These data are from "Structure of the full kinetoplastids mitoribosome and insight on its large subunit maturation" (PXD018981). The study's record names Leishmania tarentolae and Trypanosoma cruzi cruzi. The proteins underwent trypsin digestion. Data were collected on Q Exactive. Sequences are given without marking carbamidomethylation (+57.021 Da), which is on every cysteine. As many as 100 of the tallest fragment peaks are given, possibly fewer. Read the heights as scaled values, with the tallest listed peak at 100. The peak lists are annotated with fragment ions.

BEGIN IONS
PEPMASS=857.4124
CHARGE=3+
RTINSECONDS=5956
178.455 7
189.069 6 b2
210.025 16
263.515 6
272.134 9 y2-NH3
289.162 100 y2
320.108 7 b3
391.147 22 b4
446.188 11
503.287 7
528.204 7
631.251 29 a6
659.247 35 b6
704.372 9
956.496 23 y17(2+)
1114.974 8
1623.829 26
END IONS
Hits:
1) GMMAMHPPGKDGIFMPNRVVDNR 0.60